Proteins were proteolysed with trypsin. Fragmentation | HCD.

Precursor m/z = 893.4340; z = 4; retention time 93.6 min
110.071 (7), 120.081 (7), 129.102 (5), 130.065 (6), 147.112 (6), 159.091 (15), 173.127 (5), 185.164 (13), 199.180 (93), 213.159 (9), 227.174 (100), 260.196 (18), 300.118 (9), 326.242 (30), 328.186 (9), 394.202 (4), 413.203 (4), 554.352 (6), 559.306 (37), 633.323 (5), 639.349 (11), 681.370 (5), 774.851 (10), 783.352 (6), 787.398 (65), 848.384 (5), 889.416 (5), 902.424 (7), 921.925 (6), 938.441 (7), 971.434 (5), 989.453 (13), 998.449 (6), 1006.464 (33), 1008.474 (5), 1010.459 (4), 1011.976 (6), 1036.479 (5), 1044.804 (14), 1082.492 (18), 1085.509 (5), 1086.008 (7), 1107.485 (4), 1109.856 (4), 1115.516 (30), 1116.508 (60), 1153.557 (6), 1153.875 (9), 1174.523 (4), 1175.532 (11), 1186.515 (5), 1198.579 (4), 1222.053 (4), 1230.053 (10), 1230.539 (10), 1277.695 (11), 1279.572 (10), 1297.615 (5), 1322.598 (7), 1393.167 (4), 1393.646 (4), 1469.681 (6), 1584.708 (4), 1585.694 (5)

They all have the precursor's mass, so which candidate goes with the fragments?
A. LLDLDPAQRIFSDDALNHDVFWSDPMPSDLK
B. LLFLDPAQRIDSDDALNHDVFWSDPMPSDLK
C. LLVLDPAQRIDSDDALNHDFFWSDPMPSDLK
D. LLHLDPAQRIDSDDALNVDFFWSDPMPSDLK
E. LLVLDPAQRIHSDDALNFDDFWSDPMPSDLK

Answer: C
Count of matched b and y ions: 12 for A, 12 for B, 20 for C, 14 for D and 17 for E.

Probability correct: 99%
Fragment matches:
110.07 imm. H
120.08 imm. F
129.10 y1-H2O
147.11 y1
159.09 imm. W
185.16 LV-CO internal
199.18 a2
213.16 LV internal
227.17 b2
260.20 y2
300.12 SDP internal
326.24 b3
328.19 VLD internal
394.20 y7(2+)
413.20 PSDL internal
554.35 b5
559.31 y5
681.37 PAQRID internal
787.40 y7
902.42 y8
989.45 y9
1006.46 y26(3+)
1010.46 y17(2+)
1044.80 y27(3+)
1082.49 y28(3+)
1115.52 y29(3+)
1175.53 y10
1198.58 b21(2+)
1322.60 y11
1469.68 y12
1584.71 y13